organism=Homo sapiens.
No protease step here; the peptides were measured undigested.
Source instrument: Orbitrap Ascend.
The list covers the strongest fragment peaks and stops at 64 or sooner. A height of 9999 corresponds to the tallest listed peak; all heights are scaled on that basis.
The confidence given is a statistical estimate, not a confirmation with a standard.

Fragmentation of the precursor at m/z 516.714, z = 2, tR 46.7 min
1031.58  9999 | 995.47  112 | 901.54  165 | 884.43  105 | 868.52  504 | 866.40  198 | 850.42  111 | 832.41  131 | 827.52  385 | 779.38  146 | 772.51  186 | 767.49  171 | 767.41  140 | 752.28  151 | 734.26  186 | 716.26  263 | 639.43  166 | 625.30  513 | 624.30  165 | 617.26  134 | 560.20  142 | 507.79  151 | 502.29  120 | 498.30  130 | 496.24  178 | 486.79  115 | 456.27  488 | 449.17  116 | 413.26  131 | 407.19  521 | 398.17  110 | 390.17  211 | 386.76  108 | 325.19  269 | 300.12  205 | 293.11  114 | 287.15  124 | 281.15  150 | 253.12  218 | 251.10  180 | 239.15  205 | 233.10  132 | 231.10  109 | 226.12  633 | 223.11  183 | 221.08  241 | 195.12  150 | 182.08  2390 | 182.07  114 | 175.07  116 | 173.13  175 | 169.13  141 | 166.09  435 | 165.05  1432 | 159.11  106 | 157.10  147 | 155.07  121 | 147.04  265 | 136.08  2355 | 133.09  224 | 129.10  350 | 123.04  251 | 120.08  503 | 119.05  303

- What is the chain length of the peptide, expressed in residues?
  Residue count: 9.

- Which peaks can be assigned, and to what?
  182.08 = y1 | 281.15 = y2 | 233.10 = b2 | 449.17 = b4 | 752.28 = b7 | 560.20 = b5-H2O | 734.26 = b7-H2O | 136.08 = immonium Y

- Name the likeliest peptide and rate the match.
  - TMDTESSVY (0.99)
Probably co-isolated: PSDPVQPQY/2 at m/z 515.75, with 300.12 = b3 | 407.19 = y3 | 496.24 = b5 | 624.30 = b6